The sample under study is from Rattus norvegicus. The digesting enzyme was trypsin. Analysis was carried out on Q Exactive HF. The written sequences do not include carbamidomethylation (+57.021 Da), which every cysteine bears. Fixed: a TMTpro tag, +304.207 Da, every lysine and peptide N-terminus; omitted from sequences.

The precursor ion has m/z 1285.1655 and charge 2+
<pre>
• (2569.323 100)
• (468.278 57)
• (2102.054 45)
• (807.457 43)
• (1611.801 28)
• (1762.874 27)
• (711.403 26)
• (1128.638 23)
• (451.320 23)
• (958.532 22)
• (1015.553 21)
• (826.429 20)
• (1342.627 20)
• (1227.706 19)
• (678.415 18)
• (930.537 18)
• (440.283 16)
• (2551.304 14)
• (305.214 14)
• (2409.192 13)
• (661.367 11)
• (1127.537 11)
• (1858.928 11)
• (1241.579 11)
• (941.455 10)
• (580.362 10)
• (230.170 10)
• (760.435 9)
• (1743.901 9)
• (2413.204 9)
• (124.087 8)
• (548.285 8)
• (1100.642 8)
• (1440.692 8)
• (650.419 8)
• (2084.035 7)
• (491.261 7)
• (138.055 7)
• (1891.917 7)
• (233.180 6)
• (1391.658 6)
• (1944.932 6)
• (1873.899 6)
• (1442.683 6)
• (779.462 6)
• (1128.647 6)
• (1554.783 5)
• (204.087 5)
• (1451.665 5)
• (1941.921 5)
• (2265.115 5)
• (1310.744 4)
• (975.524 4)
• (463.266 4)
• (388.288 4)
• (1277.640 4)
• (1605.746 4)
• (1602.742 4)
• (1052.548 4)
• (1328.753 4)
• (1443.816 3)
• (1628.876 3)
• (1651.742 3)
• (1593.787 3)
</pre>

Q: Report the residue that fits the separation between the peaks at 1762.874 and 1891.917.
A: The gap is 129.043, which matches glutamate (E), residue mass 129.043.

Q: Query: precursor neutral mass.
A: It comes to 2568.316 Da, via (m/z − 1.00728) × 2.

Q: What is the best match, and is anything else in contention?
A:
#1 YPIEHGIITNWDDMEK (confidence 99%)

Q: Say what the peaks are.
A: [(451.320, "y1"), (580.362, "y2"), (711.403, "y3"), (826.429, "y4"), (941.455, "y5"), (1127.537, "y6"), (1241.579, "y7"), (1342.627, "y8"), (1762.874, "y12"), (1891.917, "y13"), (2102.054, "y15"), (468.278, "b1"), (678.415, "b3"), (807.457, "b4"), (1227.706, "b8"), (1328.753, "b9"), (1628.876, "b11"), (1743.901, "b12"), (1858.928, "b13"), (1873.899, "y13-H2O"), (2084.035, "y15-H2O"), (1310.744, "b9-H2O"), (440.283, "a1"), (650.419, "a3"), (779.462, "a4"), (2569.323, "precursor"), (305.214, "intact tag")]

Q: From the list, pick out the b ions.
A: b1, b3, b4, b8, b9, b11, b12 and b13.

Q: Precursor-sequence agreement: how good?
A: The theoretical m/z is 1285.1663, which gives an error of -0.6 ppm.

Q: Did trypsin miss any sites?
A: It has none.

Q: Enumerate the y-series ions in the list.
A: y1, y2, y3, y4, y5, y6, y7, y8, y12, y13 and y15.